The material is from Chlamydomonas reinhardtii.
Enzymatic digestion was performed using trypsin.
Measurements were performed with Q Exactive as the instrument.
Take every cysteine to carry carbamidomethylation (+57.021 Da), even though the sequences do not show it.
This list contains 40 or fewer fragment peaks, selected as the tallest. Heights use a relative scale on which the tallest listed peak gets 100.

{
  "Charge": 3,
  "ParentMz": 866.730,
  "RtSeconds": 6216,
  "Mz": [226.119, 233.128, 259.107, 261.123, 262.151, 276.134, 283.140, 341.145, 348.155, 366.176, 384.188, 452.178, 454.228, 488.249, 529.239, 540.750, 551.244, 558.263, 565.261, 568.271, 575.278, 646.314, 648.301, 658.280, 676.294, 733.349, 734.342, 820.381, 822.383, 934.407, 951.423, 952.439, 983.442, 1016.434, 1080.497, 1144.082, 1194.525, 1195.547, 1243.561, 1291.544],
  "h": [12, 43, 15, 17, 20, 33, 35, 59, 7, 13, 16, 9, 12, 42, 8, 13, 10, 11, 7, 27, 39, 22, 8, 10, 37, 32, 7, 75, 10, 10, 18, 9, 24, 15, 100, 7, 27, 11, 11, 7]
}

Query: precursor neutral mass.
2597.168 Da; that is (m/z − 1.00728) times 3.

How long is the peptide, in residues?
The peptide has 23 residues.

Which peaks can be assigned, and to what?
{"y2": 262.151, "y4": 488.249, "y5": 575.278, "y6": 646.314, "y7": 733.349, "y8": 820.381, "y9": 983.442, "y10": 1080.497, "y10++": 540.750, "y11": 1194.525, "b2": 276.134, "b5": 558.263, "b7": 822.383, "b8": 951.423, "b11": 1291.544, "b2-NH3": 259.107, "b8-NH3": 934.407, "internal QP": 226.119, "internal PY-CO": 233.128, "internal PY": 261.123, "internal QPG": 283.140, "internal PQD": 341.145, "internal PYS": 348.155, "internal PGQT": 384.188, "internal PQDL": 454.228, "internal PQDLN": 568.271, "internal PGQTYE": 676.294}

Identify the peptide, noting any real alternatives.
FQPGQTYEPQDLNPYSSASPESR (99%)

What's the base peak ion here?
The peak at m/z 1080.497 belongs to y10, i.e. the last 10 residues (PYSSASPESR), charge 1+.

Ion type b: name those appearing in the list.
b2, b5, b7, b8 and b11.

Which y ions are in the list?
y2, y4, y5, y6, y7, y8, y9, y10 and y11.

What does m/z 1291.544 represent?
It is b11 at m/z 1291.544: the first 11 residues (FQPGQTYEPQD), charge 1+.